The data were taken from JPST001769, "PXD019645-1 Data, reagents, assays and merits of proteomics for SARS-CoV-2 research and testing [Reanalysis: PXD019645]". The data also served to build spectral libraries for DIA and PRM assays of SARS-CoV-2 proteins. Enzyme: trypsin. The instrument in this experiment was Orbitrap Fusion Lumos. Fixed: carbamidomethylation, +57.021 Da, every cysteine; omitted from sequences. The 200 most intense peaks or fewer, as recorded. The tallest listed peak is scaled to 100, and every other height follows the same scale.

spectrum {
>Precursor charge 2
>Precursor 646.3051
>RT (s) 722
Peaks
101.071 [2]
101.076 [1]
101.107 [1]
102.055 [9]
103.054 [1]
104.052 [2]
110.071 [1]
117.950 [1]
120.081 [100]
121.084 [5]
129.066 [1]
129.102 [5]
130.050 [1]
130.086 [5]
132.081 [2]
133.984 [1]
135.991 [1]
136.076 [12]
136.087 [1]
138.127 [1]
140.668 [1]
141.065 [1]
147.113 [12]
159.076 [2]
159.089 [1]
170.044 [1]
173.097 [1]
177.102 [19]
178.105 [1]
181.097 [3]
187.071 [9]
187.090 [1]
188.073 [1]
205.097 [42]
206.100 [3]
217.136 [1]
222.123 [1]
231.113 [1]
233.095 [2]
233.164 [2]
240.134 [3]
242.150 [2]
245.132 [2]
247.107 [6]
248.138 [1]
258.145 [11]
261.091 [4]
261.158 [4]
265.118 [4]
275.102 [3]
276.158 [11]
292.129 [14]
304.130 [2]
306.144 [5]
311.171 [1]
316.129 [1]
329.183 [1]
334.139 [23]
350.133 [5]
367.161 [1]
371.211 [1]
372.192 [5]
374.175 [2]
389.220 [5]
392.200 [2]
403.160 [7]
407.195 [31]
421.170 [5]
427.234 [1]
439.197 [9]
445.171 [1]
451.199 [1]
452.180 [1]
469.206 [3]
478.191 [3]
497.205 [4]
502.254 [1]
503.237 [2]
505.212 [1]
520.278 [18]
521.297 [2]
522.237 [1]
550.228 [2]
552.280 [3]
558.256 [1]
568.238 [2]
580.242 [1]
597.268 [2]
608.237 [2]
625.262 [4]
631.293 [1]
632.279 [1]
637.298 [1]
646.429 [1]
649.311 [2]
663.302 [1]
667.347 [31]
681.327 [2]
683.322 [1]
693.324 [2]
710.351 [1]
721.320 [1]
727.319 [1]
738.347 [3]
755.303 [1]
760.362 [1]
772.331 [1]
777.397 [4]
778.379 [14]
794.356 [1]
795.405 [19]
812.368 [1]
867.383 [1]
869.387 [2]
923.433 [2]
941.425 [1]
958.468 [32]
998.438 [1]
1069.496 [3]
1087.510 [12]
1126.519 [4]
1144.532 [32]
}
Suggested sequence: FGEYQFLMEK - very high
Modifications: none
Molecular formula: C61H86N12O17S
Calculated mass: 1290.5955 Da
Measured neutral mass: 1290.596 Da
Order taken from the database: none
Fragment ions:
101.07: imm Q
101.11: imm K
102.06: imm E
104.05: imm M
120.08: imm F
121.08: imm F isotope
129.10: y1-H2O
130.09: y1-NH3
136.08: imm Y
147.11: y1
159.08: int GE-CO
177.10: a2
178.11: a2 isotope
187.07: int GE
188.07: int GE isotope
205.10: b2
206.10: b2 isotope
217.14: int LM-CO
233.10: int ME-CO
233.16: int FL-CO
245.13: int LM
258.15: y2-H2O
261.09: int ME
261.16: int FL
276.16: y2
292.13: int YQ
306.14: a3
316.13: b3-H2O
334.14: b3
350.13: int GEY
374.18: int LME
389.22: int QFL
392.20: int FLM
403.16: int EYQ-H2O
407.20: y3
421.17: int EYQ
439.20: int YQF
469.21: a4
478.19: int GEYQ
497.21: b4
520.28: y4
552.28: int YQFL
568.24: int EYQF
597.27: a5
608.24: b5-NH3
625.26: b5
637.30: precursor-H2O++
667.35: y5
755.30: b6-NH3
772.33: b6
777.40: y6-H2O
778.38: y6-NH3
795.41: y6
958.47: y7
998.44: b8-H2O
1069.50: y8-H2O
1087.51: y8
1126.52: y9-H2O
1144.53: y9